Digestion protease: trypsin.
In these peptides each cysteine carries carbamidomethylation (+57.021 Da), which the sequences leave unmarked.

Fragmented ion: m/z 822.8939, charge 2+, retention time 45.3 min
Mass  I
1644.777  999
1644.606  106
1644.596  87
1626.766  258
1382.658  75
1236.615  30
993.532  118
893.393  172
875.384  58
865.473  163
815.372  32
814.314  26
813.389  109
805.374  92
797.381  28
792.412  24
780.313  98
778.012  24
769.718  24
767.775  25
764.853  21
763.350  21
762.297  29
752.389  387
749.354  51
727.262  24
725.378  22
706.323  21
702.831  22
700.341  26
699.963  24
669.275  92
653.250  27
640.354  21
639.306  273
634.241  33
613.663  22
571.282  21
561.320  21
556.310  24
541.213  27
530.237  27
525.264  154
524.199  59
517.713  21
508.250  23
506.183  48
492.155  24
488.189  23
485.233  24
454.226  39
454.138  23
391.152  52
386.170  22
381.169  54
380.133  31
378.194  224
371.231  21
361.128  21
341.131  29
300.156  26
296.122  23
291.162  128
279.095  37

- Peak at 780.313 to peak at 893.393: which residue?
  A residue mass of 113.084, that of leucine or isoleucine (L/I), matches the observed gap of 113.080.

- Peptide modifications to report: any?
  No modifications to list.

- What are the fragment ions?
  291.162 y3+ +SGK, 378.194 y4+ +S, 525.264 y5+ +F, 639.306 y6+ +N, 752.389 y7+ +L, 865.473 y8+ +I, 993.532 y9+ +Q, 1236.615 y11+ +DQ, 700.341 y12++ +Y, 524.199 b5+, 780.313 b7+ +QQ, 893.393 b8+ +I, 1382.658 y12-NH3+, 506.183 b5-H2O+, 634.241 b6-H2O+, 762.297 b7-H2O+, 875.384 b8-H2O+, 1644.777 precursor+, 279.095 internal YD, 485.233 internal DQQI

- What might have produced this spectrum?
  SGTYDQQILNFSSGK - 0.99

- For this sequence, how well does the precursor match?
  theoretical_mz=822.8968; error=-3.6 ppm.

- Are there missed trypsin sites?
  It has none.

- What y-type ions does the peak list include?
  y3, y4, y5, y6, y7, y8, y9, y11 and y12.

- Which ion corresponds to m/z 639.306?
  The peak at m/z 639.306 is the ion y6+, which here means the last 6 residues (NFSSGK), charge 1+.